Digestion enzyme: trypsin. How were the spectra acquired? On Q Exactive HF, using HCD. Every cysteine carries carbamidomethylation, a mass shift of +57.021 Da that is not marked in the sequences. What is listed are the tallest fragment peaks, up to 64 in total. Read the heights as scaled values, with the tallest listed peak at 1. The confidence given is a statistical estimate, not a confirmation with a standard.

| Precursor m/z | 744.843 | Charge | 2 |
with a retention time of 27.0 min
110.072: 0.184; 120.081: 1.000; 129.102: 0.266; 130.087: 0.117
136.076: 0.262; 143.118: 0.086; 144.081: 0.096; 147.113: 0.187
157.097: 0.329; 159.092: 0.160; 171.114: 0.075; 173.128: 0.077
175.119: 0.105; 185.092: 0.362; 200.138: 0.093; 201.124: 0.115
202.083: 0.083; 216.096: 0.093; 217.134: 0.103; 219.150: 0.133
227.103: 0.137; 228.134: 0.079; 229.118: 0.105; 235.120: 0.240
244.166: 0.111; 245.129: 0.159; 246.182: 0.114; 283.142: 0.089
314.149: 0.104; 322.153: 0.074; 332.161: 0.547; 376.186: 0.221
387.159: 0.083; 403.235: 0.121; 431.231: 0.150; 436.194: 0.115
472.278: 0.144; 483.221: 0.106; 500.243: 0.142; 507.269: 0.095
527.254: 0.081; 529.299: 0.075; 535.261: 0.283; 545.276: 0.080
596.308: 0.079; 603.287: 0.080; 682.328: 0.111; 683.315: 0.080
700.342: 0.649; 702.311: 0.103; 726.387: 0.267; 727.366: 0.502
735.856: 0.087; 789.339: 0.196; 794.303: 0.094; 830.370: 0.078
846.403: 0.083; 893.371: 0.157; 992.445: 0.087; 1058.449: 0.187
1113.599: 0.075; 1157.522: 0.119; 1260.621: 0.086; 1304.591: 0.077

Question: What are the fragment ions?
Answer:
| m/z | ion |
|---|---|
| 110.072 | Imm-H |
| 120.081 | Imm-F |
| 157.097 | a2 |
| 185.092 | b2 |
| 202.083 | int. SN |
| 217.134 | int. PF-CO |
| 235.120 | int. PH |
| 245.129 | int. PF |
| 314.149 | b3-H2O |
| 322.153 | int. PHS |
| 332.161 | b3 |
| 403.235 | a4 |
| 431.231 | b4 |
| 436.194 | int. PHSN |
| 527.254 | b5-H2O |
| 535.261 | int. PHSNV |
| 545.276 | b5 |
| 603.287 | y5 |
| 682.328 | y6-H2O |
| 683.315 | y6-NH3 |
| 700.342 | y6 |
| 702.311 | int. PFVNED |
| 789.339 | b7 |
| 1058.449 | y9 |
| 1157.522 | y10 |
| 1304.591 | y11 |

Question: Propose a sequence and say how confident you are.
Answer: SPFVNEDPHSNVF - 99%